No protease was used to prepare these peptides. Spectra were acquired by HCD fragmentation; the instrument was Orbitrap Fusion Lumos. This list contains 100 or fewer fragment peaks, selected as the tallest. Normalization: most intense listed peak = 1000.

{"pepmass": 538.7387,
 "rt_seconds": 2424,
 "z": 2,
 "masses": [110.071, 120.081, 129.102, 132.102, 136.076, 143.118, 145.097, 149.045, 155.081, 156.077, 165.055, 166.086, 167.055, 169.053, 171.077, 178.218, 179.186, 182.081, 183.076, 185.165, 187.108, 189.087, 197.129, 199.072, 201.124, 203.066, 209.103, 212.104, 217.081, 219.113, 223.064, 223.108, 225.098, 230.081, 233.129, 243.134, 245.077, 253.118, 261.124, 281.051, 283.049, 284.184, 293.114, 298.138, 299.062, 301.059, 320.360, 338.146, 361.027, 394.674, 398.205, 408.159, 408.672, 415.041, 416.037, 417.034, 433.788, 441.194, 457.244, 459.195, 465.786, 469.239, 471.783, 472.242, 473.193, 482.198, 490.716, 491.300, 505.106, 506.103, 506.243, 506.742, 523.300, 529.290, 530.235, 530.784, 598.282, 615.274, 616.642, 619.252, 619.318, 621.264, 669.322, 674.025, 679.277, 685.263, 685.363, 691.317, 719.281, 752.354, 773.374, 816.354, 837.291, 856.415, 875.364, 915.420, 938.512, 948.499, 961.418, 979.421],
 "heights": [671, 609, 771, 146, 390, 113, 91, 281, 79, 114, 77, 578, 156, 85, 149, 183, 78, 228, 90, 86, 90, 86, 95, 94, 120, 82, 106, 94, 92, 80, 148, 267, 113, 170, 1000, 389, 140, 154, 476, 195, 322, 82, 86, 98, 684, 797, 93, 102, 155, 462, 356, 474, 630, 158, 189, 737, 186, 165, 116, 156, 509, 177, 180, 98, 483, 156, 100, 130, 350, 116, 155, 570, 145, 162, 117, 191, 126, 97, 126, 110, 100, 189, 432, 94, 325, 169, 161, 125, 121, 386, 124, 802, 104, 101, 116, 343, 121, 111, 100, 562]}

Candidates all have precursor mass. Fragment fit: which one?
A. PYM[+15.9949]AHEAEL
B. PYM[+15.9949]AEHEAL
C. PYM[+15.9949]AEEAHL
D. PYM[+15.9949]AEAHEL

The peptide is PYM[+15.9949]AEAHEL (D).

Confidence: 99%
Interpreted peaks: 233.129 is a2+ | 816.354 is y7+ | 110.071 is immonium H | 408.672 is b7++ | 506.742 is p-CH4SO++ | 979.421 is y8+ | 473.193 is b8++ | 261.124 is b2+ | 408.159 is b3+ | 669.322 is y6+ | 136.076 is immonium Y | 243.134 is y2-H2O+ | 752.354 is y7-CH4SO+ | 398.205 is y3+ | 915.420 is y8-CH4SO+ | 679.277 is b6+ | 469.239 is y4+ | 132.102 is y1+ | 598.282 is y5+ | 338.146 is int EAH | 961.418 is y8-H2O+ | 615.274 is b6-CH4SO+